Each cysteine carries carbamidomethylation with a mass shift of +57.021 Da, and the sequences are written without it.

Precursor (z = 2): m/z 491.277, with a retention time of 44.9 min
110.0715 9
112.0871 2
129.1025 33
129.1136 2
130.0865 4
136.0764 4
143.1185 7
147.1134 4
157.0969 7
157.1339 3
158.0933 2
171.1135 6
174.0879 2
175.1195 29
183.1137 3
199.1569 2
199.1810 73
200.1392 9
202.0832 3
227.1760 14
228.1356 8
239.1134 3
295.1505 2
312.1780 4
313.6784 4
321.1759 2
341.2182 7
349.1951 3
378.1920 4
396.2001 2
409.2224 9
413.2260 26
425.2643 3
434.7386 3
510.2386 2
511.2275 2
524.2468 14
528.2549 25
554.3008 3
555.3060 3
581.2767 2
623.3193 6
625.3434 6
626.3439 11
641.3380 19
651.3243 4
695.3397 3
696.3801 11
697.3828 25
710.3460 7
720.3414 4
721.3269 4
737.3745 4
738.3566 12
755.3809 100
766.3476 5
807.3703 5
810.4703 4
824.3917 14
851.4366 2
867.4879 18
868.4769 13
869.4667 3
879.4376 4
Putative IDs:
  LINLDTHR [very high, 99%]
Bonds covered: 7 of 7; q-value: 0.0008; Observed mass: 980.539 Da
Fragment annotation: imm H at 110.0715, imm R-NH3 at 112.0871, imm R at 129.1136, y1-NH3 at 158.0933, y1 at 175.1195, a2 at 199.1810, internal IN-CO at 200.1392, b2 at 227.1760, internal IN at 228.1356, internal TH at 239.1134, y2-NH3 at 295.1505, y2 at 312.1780, y5 2+ at 321.1759, b3 at 341.2182, y6 2+ at 378.1920, y3-NH3 at 396.2001, y3 at 413.2260, y7 2+ at 434.7386, y4-H2O at 510.2386, y4-NH3 at 511.2275, y4 at 528.2549, y5-H2O at 623.3193, y5 at 641.3380, y6-H2O at 737.3745, y6-NH3 at 738.3566, y6 at 755.3809, y7-NH3 at 851.4366, y7 at 868.4769

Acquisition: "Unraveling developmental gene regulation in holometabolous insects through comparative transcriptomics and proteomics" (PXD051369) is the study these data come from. This sample is of Bombyx mori origin. Sample conditions: material: whole animal; time: pupa, day 3 post-pupation; stage: pupa. Enzyme used for proteolysis: trypsin. MS instrument: Orbitrap Exploris 480 | fragmentation: HCD.